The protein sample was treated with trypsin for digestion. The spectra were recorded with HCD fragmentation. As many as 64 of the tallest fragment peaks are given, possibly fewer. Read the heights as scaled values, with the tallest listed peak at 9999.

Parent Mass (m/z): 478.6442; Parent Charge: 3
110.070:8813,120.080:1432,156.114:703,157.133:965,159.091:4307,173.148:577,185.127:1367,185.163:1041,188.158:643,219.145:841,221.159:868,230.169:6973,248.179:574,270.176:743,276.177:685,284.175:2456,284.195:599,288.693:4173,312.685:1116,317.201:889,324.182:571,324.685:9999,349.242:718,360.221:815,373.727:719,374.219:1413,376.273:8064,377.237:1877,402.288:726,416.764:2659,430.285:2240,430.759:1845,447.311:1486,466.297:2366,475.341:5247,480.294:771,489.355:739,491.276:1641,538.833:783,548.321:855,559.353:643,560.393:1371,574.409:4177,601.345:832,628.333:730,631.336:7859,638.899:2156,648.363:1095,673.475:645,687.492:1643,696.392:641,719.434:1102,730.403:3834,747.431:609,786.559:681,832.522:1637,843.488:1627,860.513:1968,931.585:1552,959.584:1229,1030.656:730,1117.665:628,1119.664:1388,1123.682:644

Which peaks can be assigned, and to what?
376.273 -> y1 +K(tmt) | 475.341 -> y2 +V | 574.409 -> y3 +V | 687.492 -> y4 +I | 786.559 -> y5 +V | 377.237 -> b1 +(tmt)-F | 648.363 -> b3 +RD | 324.685 -> b3²⁺ | 747.431 -> b4 +V | 374.219 -> b4²⁺ | 860.513 -> b5 +I | 430.759 -> b5²⁺ | 959.584 -> b6 +V | 480.294 -> b6²⁺ | 631.336 -> b3-NH3 | 730.403 -> b4-NH3 | 843.488 -> b5-NH3 | 349.242 -> a1 | 719.434 -> a4 | 832.522 -> a5 | 931.585 -> a6 | 120.080 -> imm F | 230.169 -> intact tag

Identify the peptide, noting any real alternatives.
(tmt)-FRDVIVVK(tmt), probability 99%

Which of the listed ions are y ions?
y1, y2, y3, y4 and y5.

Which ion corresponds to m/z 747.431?
The m/z 747.431 peak is b4, meaning the first 4 residues (FRDV), charge 1+.

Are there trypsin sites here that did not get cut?
The peptide has 1, after R2.

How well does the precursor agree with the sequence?
The theoretical value, m/z 478.6463, yields a relative error of -4.5 ppm.